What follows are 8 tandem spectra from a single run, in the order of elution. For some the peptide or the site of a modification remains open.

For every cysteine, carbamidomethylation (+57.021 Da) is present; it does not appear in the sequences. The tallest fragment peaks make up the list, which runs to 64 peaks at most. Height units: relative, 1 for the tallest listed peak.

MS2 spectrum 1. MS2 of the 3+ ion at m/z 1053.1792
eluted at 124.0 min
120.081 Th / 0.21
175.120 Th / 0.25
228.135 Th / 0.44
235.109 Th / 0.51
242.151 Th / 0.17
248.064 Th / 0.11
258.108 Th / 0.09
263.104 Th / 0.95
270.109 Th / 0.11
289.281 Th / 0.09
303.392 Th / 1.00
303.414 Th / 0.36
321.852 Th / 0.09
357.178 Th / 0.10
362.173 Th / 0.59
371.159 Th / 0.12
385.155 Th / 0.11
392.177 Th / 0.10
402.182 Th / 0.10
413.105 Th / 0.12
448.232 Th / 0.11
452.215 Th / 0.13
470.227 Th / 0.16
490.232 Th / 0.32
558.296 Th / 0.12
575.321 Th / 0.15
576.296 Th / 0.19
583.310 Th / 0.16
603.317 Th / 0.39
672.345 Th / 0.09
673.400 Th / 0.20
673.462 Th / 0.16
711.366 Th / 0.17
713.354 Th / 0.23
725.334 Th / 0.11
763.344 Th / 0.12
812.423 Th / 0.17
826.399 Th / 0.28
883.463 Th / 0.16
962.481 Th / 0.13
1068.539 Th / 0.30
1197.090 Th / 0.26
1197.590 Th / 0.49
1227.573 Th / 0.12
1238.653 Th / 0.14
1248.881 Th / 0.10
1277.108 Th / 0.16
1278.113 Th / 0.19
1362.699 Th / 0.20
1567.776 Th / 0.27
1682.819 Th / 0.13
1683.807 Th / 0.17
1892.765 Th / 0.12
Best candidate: DFVQLCPGDTVIQN[Deamidated]GANSAVGQAVHQLCR as its M+2 isotope [0.90]
Elemental formula: C132H211N41O45S2; Intensity explained: 66%; Backbone bonds with an ion: 16 of 28; Order taken from the database: D1-F2, P7-V11, I12-Q13, G15-S18, A19-V20, G21-Q22, L27-C28
Explained peaks:
b2 263.104
b3 362.173
a2 235.109
y23++ isotope 1197.590
int VQ 228.135
b5 603.317
b4 490.232
y9 1068.539
y15 1567.776
y23++ 1197.090
y1 175.120
y5 713.354
immonium F 120.081
y4 576.296
int QL 242.151
y13-H2O++ 711.366
y6 812.423
int PGDTV 470.227
y24++ 1277.108
y7 883.463
int PGDTVI 583.310
a5 575.321
y11 1238.653
y16 1682.819
y18++ 962.481
b6 763.344
int PGDT 371.159
y3 448.232
int PGD 270.109
y5++ 357.178
int QLC 402.182

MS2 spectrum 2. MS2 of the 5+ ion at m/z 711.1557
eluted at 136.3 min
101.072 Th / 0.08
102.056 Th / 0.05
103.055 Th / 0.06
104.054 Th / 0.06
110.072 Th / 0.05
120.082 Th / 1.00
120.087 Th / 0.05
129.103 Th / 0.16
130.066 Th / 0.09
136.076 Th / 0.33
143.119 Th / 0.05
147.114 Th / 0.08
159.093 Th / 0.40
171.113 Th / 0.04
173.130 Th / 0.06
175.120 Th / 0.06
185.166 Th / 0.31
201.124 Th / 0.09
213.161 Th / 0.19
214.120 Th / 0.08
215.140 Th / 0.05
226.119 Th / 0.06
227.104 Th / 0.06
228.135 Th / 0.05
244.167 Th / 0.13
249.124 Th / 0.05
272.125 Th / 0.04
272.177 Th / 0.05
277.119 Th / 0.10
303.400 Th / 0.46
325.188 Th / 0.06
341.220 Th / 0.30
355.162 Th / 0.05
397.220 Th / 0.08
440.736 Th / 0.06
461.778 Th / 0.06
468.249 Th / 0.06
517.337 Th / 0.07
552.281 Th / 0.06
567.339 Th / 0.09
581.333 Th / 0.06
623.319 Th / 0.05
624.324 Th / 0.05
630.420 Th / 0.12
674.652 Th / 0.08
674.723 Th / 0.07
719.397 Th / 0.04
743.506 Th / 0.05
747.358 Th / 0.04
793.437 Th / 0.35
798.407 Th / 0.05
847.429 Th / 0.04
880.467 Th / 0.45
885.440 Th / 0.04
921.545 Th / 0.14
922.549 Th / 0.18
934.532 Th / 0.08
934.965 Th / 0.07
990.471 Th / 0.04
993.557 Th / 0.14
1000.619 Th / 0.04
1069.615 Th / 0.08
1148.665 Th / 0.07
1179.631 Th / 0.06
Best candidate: LVLDDGSASSATGDIHGNIDGVFEWISPEGVHVR as its M+2 isotope [0.55]
Explained peaks:
immonium F 120.082
y8 880.467
immonium W 159.093
y7 793.437
a2 185.166
b2 213.161
y9 993.557
int FE 277.119
y5 567.339
int IS 201.124
y7++ 397.220
int IS-CO 173.130
y1 175.120
y8++ 440.736
y10 1179.631
int PE 227.104
int FE-CO 249.124
immonium E 102.056
int NI 228.135
immonium H 110.072
int DGV 272.125

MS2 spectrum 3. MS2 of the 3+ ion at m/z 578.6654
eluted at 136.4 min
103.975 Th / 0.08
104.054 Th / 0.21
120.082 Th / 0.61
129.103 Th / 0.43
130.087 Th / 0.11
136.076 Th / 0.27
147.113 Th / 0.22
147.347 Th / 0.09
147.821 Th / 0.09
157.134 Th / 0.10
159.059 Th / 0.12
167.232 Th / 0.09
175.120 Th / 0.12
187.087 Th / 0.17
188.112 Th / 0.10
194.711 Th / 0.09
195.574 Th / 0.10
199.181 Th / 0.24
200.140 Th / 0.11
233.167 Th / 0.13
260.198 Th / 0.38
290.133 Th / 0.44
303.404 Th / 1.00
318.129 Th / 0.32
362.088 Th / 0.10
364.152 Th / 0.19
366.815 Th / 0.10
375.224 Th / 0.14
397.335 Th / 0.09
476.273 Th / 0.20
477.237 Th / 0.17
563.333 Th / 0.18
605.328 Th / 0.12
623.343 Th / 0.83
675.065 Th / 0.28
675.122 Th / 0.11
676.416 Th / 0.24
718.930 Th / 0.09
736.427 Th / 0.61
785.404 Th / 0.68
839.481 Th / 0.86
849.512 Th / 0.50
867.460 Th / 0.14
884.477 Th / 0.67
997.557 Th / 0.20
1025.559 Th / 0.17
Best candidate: KLIDAEDVLIFTDLK as its M+1 isotope [0.99]
Elemental formula: C80H133N17O25; Intensity explained: 49%; Backbone bonds with an ion: 8 of 14; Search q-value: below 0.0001; Order taken from the database: K1-D7
Explained peaks:
y5 623.343
b7 785.404
b8 884.477
immonium F 120.082
y6 736.427
y7 849.512
y1-H2O 129.103
y2 260.198
y1 147.113
b9 997.557
y4 476.273
int FTD 364.152
int IFTD 477.237
y3 375.224
y5-H2O 605.328
y1-NH3 130.087

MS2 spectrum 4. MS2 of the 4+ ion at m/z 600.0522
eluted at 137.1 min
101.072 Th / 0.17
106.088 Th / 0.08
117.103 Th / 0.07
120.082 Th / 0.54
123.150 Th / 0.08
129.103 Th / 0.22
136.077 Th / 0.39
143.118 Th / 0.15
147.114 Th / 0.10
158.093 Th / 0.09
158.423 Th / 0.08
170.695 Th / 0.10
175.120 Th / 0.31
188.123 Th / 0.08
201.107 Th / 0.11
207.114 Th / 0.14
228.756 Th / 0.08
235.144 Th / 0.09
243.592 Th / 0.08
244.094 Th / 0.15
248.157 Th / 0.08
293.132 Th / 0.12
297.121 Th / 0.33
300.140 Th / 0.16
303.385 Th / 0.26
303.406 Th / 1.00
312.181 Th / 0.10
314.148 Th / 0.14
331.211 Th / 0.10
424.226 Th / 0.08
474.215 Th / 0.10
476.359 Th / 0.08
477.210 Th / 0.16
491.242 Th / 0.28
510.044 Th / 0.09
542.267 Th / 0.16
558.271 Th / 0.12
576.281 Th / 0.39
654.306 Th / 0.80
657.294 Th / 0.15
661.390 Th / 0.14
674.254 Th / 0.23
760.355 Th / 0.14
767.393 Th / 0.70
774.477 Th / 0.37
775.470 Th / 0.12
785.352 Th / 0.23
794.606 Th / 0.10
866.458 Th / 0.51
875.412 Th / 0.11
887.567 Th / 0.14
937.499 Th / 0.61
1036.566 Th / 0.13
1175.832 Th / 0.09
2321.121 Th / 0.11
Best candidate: QGQYVPMAIEDQVAVIYCGVR as its M+1 isotope [0.99]
Elemental formula: C105H166N28O32S2; Intensity explained: 52%; Backbone bonds with an ion: 12 of 20; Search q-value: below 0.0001; From protein: ATP synthase subunit alpha, mitochondrial (blw, P35381); Position in protein: 472-492; Order taken from the database: Q1-Q3, P6-A8, I9-Q12, G19-V20
Explained peaks:
y5 654.306
y6 767.393
y8 937.499
y7 866.458
immonium Y 136.077
b5 576.281
b3-NH3 297.121
y1 175.120
y4 491.242
a1 101.072
int PMA 300.140
b4 477.210
int PMAIE 542.267
int PMAIED 657.294
int DQ 244.094
b3 314.148
y9 1036.566
b5-H2O 558.271
b8 875.412
y3 331.211
y4-NH3 474.215
a2 158.093

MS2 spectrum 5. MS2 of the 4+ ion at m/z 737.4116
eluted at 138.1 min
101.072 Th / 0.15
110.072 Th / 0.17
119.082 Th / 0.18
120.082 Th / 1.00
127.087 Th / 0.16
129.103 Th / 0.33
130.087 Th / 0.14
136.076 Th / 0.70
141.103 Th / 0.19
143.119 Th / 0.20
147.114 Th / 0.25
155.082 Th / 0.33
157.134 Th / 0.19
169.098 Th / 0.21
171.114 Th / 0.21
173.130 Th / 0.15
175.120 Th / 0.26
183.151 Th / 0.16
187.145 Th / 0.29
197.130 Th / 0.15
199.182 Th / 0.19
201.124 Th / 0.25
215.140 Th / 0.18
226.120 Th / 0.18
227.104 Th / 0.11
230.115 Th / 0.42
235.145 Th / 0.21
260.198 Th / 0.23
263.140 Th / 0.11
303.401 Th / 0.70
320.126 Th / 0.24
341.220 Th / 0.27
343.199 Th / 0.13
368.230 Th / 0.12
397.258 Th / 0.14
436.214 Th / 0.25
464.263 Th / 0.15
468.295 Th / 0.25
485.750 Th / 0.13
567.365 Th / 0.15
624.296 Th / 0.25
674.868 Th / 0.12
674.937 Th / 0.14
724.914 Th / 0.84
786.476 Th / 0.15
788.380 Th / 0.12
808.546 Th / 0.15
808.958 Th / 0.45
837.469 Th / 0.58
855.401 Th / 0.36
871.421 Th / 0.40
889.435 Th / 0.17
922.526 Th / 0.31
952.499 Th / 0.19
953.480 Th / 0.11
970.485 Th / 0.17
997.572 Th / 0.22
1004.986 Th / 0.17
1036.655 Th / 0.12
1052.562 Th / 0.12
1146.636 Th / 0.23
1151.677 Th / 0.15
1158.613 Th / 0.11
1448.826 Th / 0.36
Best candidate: TQLESGTATVLGLGPAPAEDLDKLVAHLK as its M+2 isotope [0.99]
Elemental formula: C130H218N34O43; Intensity explained: 43%; Backbone bonds with an ion: 17 of 28; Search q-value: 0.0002; From protein: peptidyl-tRNA hydrolase (Dmel\CG17327, Q9VG06); Position in protein: 109-137; Order taken from the database: T1-Q2, E4-A8, V10-L11, P15-A16, P17-E19, L21-D22, K23-L24
Explained peaks:
y13++ 724.914
y16++ 837.469
y15++ 808.958
b2 230.115
b9-H2O 871.421
y13 1448.826
y1-H2O 129.103
y18++ 922.526
int LGLG 341.220
y1 147.114
y4 468.295
y2 260.198
int GPA 226.120
b10-H2O 970.485
immonium H 110.072
b9 889.435
y5 567.365
y10 1151.677
y7 808.546
immonium Q 101.072
y3 397.258
y1-NH3 130.087
b3 343.199
y9 1036.655
b8 788.380
b12 1158.613

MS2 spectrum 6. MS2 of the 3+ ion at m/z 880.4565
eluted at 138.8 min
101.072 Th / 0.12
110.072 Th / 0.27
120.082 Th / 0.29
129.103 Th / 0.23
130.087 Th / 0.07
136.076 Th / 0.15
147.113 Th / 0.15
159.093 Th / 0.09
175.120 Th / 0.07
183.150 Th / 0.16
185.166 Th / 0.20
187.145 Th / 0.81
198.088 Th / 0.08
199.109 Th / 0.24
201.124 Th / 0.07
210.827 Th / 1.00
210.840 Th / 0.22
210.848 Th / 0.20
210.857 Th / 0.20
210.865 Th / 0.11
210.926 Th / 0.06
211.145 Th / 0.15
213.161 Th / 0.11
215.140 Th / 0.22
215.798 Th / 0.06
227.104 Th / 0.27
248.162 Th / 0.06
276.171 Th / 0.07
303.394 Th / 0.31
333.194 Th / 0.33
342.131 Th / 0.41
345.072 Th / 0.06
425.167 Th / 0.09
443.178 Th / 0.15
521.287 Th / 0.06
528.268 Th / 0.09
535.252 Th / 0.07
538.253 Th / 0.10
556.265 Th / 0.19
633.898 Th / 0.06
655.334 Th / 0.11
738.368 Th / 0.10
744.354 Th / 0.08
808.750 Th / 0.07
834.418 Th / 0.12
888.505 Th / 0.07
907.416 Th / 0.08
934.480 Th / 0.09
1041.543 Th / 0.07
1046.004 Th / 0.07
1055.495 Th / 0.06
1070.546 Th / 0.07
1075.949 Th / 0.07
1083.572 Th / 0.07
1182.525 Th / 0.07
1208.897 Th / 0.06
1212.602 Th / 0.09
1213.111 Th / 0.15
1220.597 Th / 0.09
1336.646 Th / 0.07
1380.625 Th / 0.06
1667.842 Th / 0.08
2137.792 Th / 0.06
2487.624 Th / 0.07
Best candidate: TLPEDTLVTPIFKEFYAHSDWK as its M+2 isotope [0.90]
Elemental formula: C125H181N27O36; Intensity explained: 43%; Backbone bonds with an ion: 8 of 21; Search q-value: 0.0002; From protein: NADH dehydrogenase [ubiquinone] 1 alpha subcomplex subunit 13 (ND-B16.6, Q9W402); Position in protein: 121-142; Order taken from the database: T1-L2, P3-D5, T6-L7, V8-T9, P10-K13, E14-H18, S19-D20
Explained peaks:
a2 187.145
int PED 342.131
y2 333.194
immonium F 120.082
immonium H 110.072
y1-H2O 129.103
b2 215.140
b5 556.265
y1 147.113
int PEDT 443.178
immonium Y 136.076
y13++ 834.418
int PEDTLV 655.334
b5-H2O 538.253
immonium W 159.093
y15++ 934.480
a5 528.268
y13 1667.842
y9 1182.525
y17++ 1041.543
y4 535.252
y1-NH3 130.087

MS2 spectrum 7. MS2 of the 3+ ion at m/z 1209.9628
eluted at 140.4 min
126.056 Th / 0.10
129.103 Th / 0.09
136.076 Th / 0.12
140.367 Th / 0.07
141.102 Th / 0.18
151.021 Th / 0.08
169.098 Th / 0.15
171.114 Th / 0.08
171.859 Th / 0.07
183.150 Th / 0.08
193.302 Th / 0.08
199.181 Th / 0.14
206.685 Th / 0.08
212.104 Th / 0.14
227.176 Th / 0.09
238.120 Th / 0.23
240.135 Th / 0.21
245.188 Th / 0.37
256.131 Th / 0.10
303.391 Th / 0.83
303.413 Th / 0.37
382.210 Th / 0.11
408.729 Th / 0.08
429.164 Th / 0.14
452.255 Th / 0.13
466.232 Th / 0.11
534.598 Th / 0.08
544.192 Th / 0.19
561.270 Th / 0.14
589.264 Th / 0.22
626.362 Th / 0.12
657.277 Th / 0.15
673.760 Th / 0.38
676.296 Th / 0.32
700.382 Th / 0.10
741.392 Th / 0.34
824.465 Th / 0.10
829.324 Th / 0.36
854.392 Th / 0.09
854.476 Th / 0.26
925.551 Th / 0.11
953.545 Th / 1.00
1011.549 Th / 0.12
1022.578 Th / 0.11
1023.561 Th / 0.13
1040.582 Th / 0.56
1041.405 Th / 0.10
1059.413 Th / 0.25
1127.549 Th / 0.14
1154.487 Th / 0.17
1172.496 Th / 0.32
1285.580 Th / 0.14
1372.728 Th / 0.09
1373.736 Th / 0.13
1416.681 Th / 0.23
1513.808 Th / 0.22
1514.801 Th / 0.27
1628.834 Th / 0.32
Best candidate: RELAGVDLVSPNYVDPASITLPSDEDLGDTEIII as its M+1 isotope [0.90]
Elemental formula: C159H256N38O58; Intensity explained: 46%; Backbone bonds with an ion: 9 of 33; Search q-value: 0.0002; From protein: NADH dehydrogenase [ubiquinone] 1 beta subcomplex subunit 11, mitochondrial (NP15.6, Q9V3L7); Position in protein: 117-150; Order taken from the database: R1-V6, P11-V14, P16-L21, P22-I32
Explained peaks:
b9 953.545
b10 1040.582
y2 245.188
b7 741.392
b15 1628.834
b14 isotope 1514.801
b8 854.476
int PAS-H2O 238.120
y13 1416.681
b14 1513.808
int PNYVD 589.264
int PSDED 544.192
int PSDEDL 657.277
int PSDE 429.164
b10-NH3 1023.561
immonium Y 136.076
b6 626.362
b3-NH3 382.210
a9 925.551
int PAS 256.131
y2-H2O 227.176

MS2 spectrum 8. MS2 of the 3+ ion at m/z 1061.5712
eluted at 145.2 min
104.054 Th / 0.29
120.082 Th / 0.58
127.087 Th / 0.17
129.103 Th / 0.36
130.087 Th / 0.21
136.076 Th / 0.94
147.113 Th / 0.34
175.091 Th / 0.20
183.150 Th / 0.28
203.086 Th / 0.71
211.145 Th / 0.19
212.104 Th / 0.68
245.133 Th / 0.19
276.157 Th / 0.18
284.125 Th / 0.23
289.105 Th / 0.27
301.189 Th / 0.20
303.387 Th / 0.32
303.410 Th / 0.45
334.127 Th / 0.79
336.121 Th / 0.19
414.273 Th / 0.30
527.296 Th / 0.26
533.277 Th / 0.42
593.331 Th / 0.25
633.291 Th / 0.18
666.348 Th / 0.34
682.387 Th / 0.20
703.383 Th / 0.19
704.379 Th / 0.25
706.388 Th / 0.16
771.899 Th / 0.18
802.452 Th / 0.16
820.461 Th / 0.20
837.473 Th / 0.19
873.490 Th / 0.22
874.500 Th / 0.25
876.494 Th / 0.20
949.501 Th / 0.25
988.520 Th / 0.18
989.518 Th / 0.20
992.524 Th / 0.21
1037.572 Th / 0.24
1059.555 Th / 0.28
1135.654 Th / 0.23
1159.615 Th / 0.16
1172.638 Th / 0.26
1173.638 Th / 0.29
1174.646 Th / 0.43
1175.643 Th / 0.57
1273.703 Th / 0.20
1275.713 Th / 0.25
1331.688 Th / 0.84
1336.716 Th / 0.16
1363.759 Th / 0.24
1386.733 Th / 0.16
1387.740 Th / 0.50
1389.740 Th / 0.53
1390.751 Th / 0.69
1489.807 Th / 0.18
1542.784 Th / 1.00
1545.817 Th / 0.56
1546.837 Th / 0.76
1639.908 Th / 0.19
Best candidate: NKGVQPLLDAVLDYLPNPGEVENLGFIEK as its M+1 isotope [0.90]
Elemental formula: C145H229N35O45; Intensity explained: 35%; Backbone bonds with an ion: 10 of 28; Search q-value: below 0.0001; From protein: Elongation factor G, mitochondrial (mEFG1, Q9VM33); Position in protein: 299-327; Order taken from the database: N1-Q5, P6-V11, L12-D13, Y14-L15, P16-N17, P18-V21, N23-L24, G25-I27
Explained peaks:
y14 1542.784
immonium Y 136.076
y12 1331.688
immonium F 120.082
y1-H2O 129.103
y1 147.113
y12++ 666.348
b5 527.296
y8 949.501
y5 593.331
b13 1363.759
int PGE 284.125
b11 1135.654
y1-NH3 130.087
y7 820.461
b13++ 682.387
b15 1639.908
y2 276.157
y14++ 771.899
y10-H2O 1159.615
y7-H2O 802.452

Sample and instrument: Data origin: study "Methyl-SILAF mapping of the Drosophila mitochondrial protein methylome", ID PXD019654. The sample was prepared from Drosophila melanogaster. Digestion was done with trypsin. The technique used to fragment the peptides was HCD.